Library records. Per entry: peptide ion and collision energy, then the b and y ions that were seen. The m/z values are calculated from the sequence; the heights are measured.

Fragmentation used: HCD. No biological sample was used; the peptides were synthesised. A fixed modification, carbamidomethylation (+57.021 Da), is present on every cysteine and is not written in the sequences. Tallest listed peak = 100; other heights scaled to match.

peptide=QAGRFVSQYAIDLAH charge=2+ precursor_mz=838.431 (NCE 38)
156.08 [100] y1
200.10 [1] b2
227.11 [27] y2
340.20 [6] y3
413.23 [3] b4
437.73 [5] b8 2+
455.22 [5] y4
519.26 [5] b9 2+
554.78 [3] b10 2+
560.29 [1] b5
568.31 [1] y5
659.36 [3] b6
746.39 [3] b7
874.45 [11] b8
1037.52 [4] b9
1108.55 [10] b10
1221.64 [2] b11
1336.66 [40] b12
1449.75 [4] b13
1476.76 [1] y13
1520.79 [4] b14

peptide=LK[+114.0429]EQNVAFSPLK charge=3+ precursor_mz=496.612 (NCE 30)
147.11 [9] y1
243.14 [2] b3 2+
260.20 [4] y2
296.18 [3] y5 2+
307.17 [3] b4 2+
331.70 [1] y6 2+
356.23 [6] b2
357.25 [45] y3
364.19 [13] b5 2+
413.72 [4] b6 2+
444.28 [26] y4
485.27 [5] b3
591.35 [48] y5
613.33 [17] b4
662.39 [100] y6
727.37 [43] b5
761.46 [7] y7
826.44 [4] b6
875.50 [2] y8
897.48 [1] b7

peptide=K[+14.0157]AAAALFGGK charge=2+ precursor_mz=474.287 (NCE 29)
147.11 [41] y1
204.13 [60] y2
214.15 [13] b2
261.16 [100] y3
344.21 [6] b7 2+
356.23 [11] b4
408.22 [60] y4
427.27 [38] b5
521.31 [8] y5
540.35 [99] b6
592.35 [12] y6
687.42 [55] b7
734.42 [82] y8
744.44 [42] b8
801.46 [53] b9
805.46 [97] y9

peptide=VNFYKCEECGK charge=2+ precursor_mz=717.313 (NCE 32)
147.11 [15] y1
204.13 [29] y2
214.12 [100] b2
361.19 [43] b3
364.16 [37] y3
455.69 [10] y7 2+
493.21 [15] y4
537.22 [18] y8 2+
610.76 [37] y9 2+
615.75 [4] b9 2+
622.25 [18] y5
667.78 [46] y10 2+
782.28 [76] y6
812.38 [6] b6
910.38 [64] y7
941.42 [5] b7
1073.44 [62] y8
1220.51 [33] y9
1230.49 [5] b9
1334.55 [4] y10

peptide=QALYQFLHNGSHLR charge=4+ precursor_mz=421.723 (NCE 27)
175.12 [10] y1
200.10 [4] b2
213.13 [4] y3 2+
274.14 [11] y7 3+
285.16 [2] y5 2+
288.20 [13] y2
311.84 [6] y8 3+
313.19 [3] b3
342.18 [10] y6 2+
360.86 [10] y9 3+
403.55 [4] y10 3+
410.71 [100] y7 2+
425.26 [7] y3
457.90 [12] y11 3+
467.25 [33] y8 2+
495.60 [3] y12 3+
512.29 [5] y4
540.79 [69] y9 2+
569.32 [23] y5
604.82 [18] y10 2+
683.36 [46] y6
686.35 [22] y11 2+
742.89 [1] y12 2+
820.42 [14] y7
933.50 [5] y8
1080.57 [2] y9